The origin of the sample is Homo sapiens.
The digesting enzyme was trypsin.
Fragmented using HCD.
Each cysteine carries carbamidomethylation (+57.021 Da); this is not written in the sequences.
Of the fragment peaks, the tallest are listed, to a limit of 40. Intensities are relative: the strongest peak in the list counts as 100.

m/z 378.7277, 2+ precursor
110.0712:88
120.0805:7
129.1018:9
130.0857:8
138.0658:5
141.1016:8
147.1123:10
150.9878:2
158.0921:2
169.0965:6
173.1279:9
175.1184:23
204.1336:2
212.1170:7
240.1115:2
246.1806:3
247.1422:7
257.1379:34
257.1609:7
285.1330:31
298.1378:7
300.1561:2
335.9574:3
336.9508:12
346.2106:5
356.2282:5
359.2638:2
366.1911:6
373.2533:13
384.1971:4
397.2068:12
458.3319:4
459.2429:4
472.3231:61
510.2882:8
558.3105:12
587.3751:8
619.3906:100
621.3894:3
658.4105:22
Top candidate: HFVVVR
Est. probability: 90%
Mods: none | Error: -4.5 ppm | Source protein: Kinesin-like protein KIF1B (KIF1B, O60333) | Taxon: Homo sapiens | Measured neutral mass: 755.441 Da
Fragment assignments: 175.1184 is y1 | 373.2533 is y3 | 472.3231 is y4 | 619.3906 is y5 | 285.1330 is b2 | 384.1971 is b3 | 158.0921 is y1-NH3 | 257.1609 is y2-NH3 | 356.2282 is y3-NH3 | 366.1911 is b3-H2O | 257.1379 is a2 | 247.1422 is int FV | 346.2106 is int FVV | 110.0712 is H immonium | 120.0805 is F immonium